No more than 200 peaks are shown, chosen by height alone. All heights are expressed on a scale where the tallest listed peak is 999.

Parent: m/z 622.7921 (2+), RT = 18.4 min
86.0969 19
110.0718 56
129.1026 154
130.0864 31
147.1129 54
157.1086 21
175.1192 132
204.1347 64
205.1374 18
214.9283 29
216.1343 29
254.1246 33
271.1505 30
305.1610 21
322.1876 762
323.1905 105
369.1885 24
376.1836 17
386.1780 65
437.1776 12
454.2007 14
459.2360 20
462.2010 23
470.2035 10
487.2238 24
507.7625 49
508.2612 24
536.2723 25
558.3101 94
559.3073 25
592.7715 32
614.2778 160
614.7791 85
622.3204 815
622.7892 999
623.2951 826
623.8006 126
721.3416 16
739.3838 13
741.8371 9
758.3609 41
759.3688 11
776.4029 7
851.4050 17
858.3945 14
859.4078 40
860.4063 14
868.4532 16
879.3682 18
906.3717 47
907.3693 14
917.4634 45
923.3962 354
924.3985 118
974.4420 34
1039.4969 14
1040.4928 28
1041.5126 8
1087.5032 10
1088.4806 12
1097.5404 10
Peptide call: NRDTPHSDFR
Est. probability: 0.99
Calculated mass: 1243.5694 Da | Precursor mass error: +0.2 ppm | Share of listed intensity explained: 70% | Bonds covered: 6 of 9 | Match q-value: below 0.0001 | Protein match: RNA binding motif protein 6 (Rbm6, S4R1W5) | Residues: 249-258 | Species: Mus musculus | Precursor neutral mass: 1243.570 Da
Assignments:
110.0718,imm(H)
157.1086,y1-H2O
175.1192,y1
254.1246,b2-NH3
271.1505,b2
305.1610,y2-NH3
322.1876,y2
323.1905,y2 13C
386.1780,b3
437.1776,PHSD internal
462.2010,b8^2
470.2035,b4-NH3
487.2238,b4
614.2778,parent-NH3^2
614.7791,parent-NH3^2 13C
622.7892,parent^2
623.2951,parent^2 13C
623.8006,parent^2 13C2
721.3416,b6
758.3609,y6
759.3688,y6 13C
859.4078,y7
860.4063,y7 13C
906.3717,b8-NH3
907.3693,b8-NH3 13C
923.3962,b8
924.3985,b8 13C
974.4420,y8

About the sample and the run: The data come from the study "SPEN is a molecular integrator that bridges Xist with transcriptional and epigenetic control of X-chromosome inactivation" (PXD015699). The sample material stems from Mus musculus. Sample details: material: nuclear extract; extract: GFP-trap immunoprecipitate. Protease for the digest: trypsin. The spectra come from Q Exactive HF-X, and fragmentation was by HCD.